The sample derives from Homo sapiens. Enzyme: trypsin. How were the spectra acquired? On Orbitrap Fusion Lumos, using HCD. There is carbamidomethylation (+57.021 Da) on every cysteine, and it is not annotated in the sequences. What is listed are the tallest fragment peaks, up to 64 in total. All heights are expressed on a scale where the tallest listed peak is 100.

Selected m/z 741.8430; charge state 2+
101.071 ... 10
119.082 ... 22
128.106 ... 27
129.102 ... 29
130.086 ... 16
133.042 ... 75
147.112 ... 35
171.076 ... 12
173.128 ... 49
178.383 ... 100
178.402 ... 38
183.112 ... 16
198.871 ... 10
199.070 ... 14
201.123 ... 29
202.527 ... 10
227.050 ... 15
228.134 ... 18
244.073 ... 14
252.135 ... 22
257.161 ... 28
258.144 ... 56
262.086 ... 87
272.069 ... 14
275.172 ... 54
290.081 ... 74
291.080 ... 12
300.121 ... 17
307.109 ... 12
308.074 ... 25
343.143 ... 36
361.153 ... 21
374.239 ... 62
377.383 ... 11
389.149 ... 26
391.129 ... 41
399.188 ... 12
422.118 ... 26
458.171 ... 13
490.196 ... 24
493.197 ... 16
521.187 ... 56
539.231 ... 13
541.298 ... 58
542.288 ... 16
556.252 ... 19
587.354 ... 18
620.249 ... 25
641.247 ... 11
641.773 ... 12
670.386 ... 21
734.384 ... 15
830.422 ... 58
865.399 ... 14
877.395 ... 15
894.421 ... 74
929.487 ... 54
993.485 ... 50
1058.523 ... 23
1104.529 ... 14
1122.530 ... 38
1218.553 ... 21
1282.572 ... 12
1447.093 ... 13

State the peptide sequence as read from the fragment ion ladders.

The 2+ precursor at m/z 741.8430 corresponds to a neutral mass of 1481.671 Da.

y ladder as read from the C-terminus, with water plus a proton (19.018) as the base:
y1 147.112: +128.094 = K
y2 275.172: +128.060 = Q
y3 374.239: +99.067 = V
y5 587.354: +213.115 = tentatively G + R, or N + V, order unknown
y6 734.384: +147.030 = M(+15.99)
y7 894.421: +160.037 = C(+57.02)
y8 993.485: +99.064 = V
y9 1122.530: +129.045 = E
y10 1282.572: +160.042 = C(+57.02)
How far from the last y ion to MH+? 200.11 = tentatively L/I + S, or T + V, order unknown

Series: b; read from: N-terminus; start: a proton (1.007):
b2 201.123: +200.116 = tentatively L/I + S, or T + V, order unknown
b3 361.153: +160.030 = C(+57.02)
b4 490.196: +129.043 = E

Reading, N- to C-terminus: <200.116>CEVCM[Oxidation]<213.115>VQK (unresolved stretches are given as masses).

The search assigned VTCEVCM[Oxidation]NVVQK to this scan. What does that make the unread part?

200.116: VT, 200.116 by calculation
213.115: NV, 213.111 by calculation
The whole peptide comes to 1481.668 Da, against 1481.671 measured.

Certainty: confident
Peak assignments:
- imm Q, 101.071
- y1-H2O, 129.102
- y1-NH3, 130.086
- imm C(cam), 133.042
- y1, 147.112
- a2, 173.128
- b2-H2O, 183.112
- b2, 201.123
- y2-H2O, 257.161
- y2-NH3, 258.144
- y2, 275.172
- b3-H2O, 343.143
- b3, 361.153
- y3, 374.239
- internal-CEV, 389.149
- internal-TCE, 391.129
- internal-CM[Oxidation]N, 422.118
- b4, 490.196
- internal-VCM[Oxidation]N, 521.187
- y5, 587.354
- y6-CH4SO, 670.386
- y6, 734.384
- y7-CH4SO, 830.422
- y7-NH3, 877.395
- y7, 894.421
- y8-CH4SO, 929.487
- y8, 993.485
- y9-CH4SO, 1058.523
- y9-H2O, 1104.529
- y9, 1122.530
- y10-CH4SO, 1218.553
- y10, 1282.572